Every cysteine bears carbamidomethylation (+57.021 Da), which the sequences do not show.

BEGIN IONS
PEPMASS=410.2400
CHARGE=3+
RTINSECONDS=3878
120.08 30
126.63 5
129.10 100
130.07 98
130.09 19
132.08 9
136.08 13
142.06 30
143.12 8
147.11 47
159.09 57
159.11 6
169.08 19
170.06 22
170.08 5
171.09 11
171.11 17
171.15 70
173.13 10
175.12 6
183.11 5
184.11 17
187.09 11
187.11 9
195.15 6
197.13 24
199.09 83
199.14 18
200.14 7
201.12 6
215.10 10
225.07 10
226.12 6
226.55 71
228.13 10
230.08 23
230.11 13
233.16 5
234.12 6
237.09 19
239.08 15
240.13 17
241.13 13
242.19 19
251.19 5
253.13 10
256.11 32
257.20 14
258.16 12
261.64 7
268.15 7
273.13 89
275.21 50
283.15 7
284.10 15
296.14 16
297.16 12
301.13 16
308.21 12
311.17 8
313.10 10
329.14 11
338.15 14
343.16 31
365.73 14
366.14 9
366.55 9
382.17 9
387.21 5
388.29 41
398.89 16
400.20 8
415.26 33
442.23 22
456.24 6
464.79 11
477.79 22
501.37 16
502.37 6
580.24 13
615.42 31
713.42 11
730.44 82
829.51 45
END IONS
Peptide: NWVVDNLIKK
Certainty: secure
Mods: none; Elemental formula: C57H93N15O15; Monoisotopic mass: 1227.6976 Da; Precursor error: +0.5 ppm; Backbone bonds with an ion: 8 of 9; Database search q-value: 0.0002; Source protein: Anti-sigma factor antagonist (CBS1_02450, A0ABX5QQH5); Location: 29-38; Stretches of unproven order: N1-W2
Explained peaks:
mz,ion
129.10,y1-H2O
130.09,y1-NH3
147.11,y1
159.09,W immonium
251.19,y4²⁺
257.20,y2-H2O
273.13,a2
275.21,y2
284.10,b2-NH3
301.13,b2
308.21,y5²⁺
329.14,int VDN
343.16,int DNL
365.73,y6²⁺
388.29,y3
400.20,b3
415.26,y7²⁺
442.23,int VDNL
456.24,int DNLI
464.79,y8²⁺
501.37,y4
615.42,y5
713.42,y6-NH3
730.44,y6
829.51,y7

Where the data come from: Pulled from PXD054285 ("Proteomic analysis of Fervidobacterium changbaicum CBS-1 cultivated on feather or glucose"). Source species: Fervidobacterium changbaicum. Sample details: strain: CBS-1; genome: CP026721. Cleavage enzyme: trypsin. Note that the instrument was Orbitrap Exploris 480.